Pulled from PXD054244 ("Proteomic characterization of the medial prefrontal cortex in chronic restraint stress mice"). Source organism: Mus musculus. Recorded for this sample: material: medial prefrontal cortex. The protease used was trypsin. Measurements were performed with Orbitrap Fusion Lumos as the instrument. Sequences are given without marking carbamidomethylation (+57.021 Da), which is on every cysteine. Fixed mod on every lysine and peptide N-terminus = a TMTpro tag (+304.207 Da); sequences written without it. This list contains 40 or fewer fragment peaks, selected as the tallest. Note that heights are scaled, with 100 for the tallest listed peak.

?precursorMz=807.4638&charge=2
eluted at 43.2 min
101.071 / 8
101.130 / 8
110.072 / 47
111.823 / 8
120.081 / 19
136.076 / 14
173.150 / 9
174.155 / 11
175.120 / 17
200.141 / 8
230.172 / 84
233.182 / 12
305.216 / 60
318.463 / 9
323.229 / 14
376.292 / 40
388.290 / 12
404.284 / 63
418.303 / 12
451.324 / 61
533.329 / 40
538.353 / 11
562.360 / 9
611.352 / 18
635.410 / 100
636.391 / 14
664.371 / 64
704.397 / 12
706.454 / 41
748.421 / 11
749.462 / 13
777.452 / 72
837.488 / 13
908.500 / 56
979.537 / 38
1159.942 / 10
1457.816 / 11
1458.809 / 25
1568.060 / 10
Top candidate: VEMLMAPSK 90%
Modifications: only the fixed ones
Formula: C59[13C]14H126N12[15N]4O19S2
Share of listed intensity explained: 62%
Backbone bonds with an ion: 8 of 8
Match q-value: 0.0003
Neutral mass: 1612.913 Da
Stretches of unproven order: none
Peak annotations:
* 305.216 = cleaved tag
* 376.292 = a1
* 404.284 = b1
* 451.324 = y1
* 533.329 = b2
* 538.353 = y2
* 635.410 = y3
* 664.371 = b3
* 706.454 = y4
* 749.462 = a4
* 777.452 = b4
* 837.488 = y5
* 908.500 = b5
* 979.537 = b6